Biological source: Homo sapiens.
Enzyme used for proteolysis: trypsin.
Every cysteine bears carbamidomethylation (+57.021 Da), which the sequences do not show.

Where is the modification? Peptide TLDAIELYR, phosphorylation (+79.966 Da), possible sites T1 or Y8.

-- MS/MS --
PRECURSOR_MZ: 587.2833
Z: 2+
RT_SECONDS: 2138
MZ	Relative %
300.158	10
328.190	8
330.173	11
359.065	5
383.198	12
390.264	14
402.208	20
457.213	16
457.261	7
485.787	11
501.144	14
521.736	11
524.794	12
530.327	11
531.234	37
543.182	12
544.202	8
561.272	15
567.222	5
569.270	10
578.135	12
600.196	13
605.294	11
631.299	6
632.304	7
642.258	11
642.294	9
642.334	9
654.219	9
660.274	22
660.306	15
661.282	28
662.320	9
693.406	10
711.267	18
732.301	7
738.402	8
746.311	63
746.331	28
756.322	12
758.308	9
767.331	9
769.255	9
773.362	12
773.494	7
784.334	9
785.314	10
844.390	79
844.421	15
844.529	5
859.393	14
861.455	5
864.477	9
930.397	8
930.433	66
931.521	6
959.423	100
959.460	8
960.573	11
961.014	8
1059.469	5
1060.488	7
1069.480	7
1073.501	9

A modification at Y8 accounts for y3 at 531.234, y6 at 844.390 and y7 at 959.423, whereas one at T1 does not. The modification is on Y8: TLDAIELY[+79.9663]R.

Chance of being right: 0.99
Fragment assignments:
300.16	int. LDA
330.17	b3
383.20	b4-H2O
531.23	y3
642.26	y4-H2O
660.27	y4
738.40	b7-H2O
756.32	y5-NH3
773.36	y5
844.39	y6
959.42	y7